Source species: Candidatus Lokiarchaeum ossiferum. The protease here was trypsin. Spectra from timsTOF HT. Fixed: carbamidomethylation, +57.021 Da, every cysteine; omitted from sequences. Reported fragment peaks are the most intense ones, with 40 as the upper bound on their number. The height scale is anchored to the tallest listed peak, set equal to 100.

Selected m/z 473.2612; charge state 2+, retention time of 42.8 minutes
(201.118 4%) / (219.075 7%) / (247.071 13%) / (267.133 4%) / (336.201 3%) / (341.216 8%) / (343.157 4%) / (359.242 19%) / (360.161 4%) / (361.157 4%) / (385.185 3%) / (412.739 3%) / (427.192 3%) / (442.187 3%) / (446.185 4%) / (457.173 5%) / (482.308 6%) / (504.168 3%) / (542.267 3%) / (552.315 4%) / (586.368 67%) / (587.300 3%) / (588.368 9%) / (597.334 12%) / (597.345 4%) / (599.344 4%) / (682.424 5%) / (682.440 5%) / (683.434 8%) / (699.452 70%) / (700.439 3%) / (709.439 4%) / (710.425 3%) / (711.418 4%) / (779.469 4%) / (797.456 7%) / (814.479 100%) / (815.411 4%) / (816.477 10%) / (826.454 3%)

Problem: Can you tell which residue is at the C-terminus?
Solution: Arginine, symbol R.

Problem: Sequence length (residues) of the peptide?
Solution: 8 residues in total.

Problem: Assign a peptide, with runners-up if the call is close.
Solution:
- MDLNIIAR	confident, 98%

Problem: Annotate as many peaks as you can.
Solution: 359.24 y_3, 586.37 y_5, 699.45 y_6, 814.48 y_7, 247.07 b_2, 360.16 b_3, 682.42 y_6-NH3, 797.46 y_7-NH3, 457.17 b_4-NH3, 341.22 internal LNI

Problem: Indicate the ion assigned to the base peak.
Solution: At m/z 814.479: y_7, corresponding to the last 7 residues (DLNIIAR), charge 1+.

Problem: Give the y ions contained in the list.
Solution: y3, y5, y6 and y7.

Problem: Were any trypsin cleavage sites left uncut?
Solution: No missed sites.